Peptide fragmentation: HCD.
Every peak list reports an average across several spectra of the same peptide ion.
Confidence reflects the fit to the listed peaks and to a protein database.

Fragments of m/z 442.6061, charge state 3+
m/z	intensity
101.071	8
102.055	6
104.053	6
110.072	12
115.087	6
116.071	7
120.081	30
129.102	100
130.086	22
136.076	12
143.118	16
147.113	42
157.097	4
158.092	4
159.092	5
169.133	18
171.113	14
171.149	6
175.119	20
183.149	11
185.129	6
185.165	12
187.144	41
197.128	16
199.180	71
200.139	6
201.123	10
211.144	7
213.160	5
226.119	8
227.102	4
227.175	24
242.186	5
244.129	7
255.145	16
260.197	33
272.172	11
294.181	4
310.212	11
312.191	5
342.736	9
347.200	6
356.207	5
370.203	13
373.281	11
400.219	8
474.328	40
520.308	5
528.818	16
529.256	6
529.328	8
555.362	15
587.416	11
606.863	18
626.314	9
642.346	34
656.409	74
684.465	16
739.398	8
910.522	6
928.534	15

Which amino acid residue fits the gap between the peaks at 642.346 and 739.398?
The two peaks differ by 97.052; this matches proline (P), residue mass 97.053.

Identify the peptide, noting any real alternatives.
LGVKDEPLTLLK (prob. 99%)

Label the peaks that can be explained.
imm E 102.055
y1-H2O+ 129.102
y1-NH3+ 130.086
a2+ 143.118
y1+ 147.113
b2+ 171.113
y3++ 187.144
a3+ 242.186
y2+ 260.197
int. PLT-H2O 294.181
int. PLT 312.191
y6++ 342.736
b7++ 370.203
y3+ 373.281
int. GVKD 400.219
y4+ 474.328
y9-NH3++ 520.308
y9++ 528.818
y9++ 13C 529.328
y5+ 587.416
y11++ 606.863
b6+ 642.346
y6+ 684.465
b7+ 739.398
y8-H2O+ 910.522
y8+ 928.534